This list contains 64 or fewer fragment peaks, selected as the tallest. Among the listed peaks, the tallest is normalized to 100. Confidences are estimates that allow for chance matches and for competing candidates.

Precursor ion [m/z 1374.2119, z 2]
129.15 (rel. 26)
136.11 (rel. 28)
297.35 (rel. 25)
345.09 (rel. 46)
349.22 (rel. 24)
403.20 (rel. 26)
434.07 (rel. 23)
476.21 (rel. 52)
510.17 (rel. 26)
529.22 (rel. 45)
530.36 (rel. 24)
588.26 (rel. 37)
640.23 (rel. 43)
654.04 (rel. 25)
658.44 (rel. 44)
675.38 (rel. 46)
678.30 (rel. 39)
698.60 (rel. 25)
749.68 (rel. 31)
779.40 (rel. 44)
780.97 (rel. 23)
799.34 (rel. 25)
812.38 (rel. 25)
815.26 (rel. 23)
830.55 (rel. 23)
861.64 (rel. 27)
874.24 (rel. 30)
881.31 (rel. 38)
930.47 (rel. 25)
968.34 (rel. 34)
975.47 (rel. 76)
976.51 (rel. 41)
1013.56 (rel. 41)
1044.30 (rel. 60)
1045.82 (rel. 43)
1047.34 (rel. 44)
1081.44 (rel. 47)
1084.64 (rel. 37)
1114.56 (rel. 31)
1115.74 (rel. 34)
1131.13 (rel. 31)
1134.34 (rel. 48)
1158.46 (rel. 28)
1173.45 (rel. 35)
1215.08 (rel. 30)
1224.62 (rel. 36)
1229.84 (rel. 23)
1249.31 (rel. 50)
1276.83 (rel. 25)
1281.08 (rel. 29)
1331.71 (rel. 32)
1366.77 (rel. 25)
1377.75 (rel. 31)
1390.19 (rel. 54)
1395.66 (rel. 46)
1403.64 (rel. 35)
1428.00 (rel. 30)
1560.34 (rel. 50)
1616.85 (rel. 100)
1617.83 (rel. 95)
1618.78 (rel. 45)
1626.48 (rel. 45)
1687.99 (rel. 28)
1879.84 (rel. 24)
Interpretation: QLAYQATGNLAPVNAFIGGLAAQEAMK
Estimated confidence: 0.90
Next best: -
Modified residues: none
Chemical formula: C122H195N33O37S
Monoisotopic mass: 2746.4112 Da
Intensity explained: 27%
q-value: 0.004
Order not fixed by the main ion series: Q1-Y4, Q5-A6, T7-L10, P12-N14, A15-I17, L20-E24, A25-K27
Peaks accounted for: 349.22: y3, 861.64: y8, 975.47: y10, 654.04: y13(2+), 1616.85: y16, 1687.99: y17, 476.21: b4, 675.38: b6, 129.15: y1-H2O, 815.26: b8-H2O, 930.47: b9-NH3, 1114.56: b11-NH3, 136.11: immonium Y, 976.51: y10+i, 1617.83: y16+i

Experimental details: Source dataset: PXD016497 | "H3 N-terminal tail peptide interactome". The sample was sourced from Xenopus laevis. The study asks why the histone variant H3.3, and in particular its serine 31, is required for Xenopus gastrulation. Biotinylated H3.3 N-terminal tail peptides (wild type, S31A, phospho-mimic S31D) were used as baits in pull-downs from interphase or mitotic Xenopus egg extracts to identify proteins attracted or repelled by the S31 change. Sample conditions: material: egg extract; extract: biotinylated H3.3 N-terminal tail peptide pull-down, streptavidin beads. The proteins were cleaved with trypsin. These are HCD spectra acquired on Orbitrap Fusion. Expect fragment mass errors of up to 0.5 m/z.